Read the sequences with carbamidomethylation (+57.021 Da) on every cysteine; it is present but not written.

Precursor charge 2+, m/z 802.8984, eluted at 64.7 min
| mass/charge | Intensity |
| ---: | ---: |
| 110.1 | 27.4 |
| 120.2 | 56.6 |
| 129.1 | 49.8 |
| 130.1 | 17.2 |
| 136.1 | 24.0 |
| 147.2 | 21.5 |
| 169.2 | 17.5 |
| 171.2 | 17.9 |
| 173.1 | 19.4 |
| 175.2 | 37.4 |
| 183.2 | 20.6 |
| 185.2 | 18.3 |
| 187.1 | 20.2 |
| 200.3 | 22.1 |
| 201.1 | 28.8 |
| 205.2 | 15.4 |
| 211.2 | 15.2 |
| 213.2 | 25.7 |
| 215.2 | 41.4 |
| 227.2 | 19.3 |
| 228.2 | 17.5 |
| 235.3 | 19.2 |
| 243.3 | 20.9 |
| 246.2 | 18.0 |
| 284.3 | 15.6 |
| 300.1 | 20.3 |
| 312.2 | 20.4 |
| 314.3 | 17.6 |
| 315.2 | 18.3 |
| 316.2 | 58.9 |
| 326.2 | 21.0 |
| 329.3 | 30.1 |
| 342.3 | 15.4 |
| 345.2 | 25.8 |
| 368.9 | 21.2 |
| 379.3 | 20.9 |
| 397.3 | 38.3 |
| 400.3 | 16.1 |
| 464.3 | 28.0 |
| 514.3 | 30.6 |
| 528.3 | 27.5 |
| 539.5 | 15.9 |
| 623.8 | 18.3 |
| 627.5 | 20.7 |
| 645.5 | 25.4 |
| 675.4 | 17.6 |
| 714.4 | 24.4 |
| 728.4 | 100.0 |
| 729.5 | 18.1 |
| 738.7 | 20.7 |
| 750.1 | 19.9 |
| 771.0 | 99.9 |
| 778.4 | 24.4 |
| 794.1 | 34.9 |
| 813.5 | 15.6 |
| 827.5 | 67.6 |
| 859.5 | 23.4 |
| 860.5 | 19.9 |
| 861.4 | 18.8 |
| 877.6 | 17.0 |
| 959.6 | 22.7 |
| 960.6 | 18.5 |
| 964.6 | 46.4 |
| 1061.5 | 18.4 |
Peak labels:
y1: 175.2
y3: 329.3
y4: 400.3
y5: 514.3
y6: 627.5
y7: 728.4
y8: 827.5
y9: 964.6
y10 2+: 539.5
y12 2+: 645.5
b2: 169.2
b3: 316.2
b5: 528.3
b7: 778.4
b8: 877.6
y2-NH3: 215.2
y3-NH3: 312.2
b8-H2O: 859.5
precursor-H2O 2+: 794.1
imm H: 110.1
y7 isotope: 729.5
Best hit: (pyro)-QGM(ox)PDLHVTLNAPGR [99%]
Mods: cyclisation to pyroglutamate on the N-terminus and oxidation on M3 | Monoisotopic mass: 1603.7777 Da | Error: +2.8 ppm | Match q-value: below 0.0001 | Measured neutral mass: 1603.782 Da | Residues the ladder does not order: Q1-G2, P4-D5, P13-G14

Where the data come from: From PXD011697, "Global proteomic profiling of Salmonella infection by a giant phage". Biological source: Salmonella phage SPN3US. Enzyme used for proteolysis: trypsin. Which instrument? Orbitrap Fusion Lumos. The fragment scans are low resolution (about ±0.5 m/z).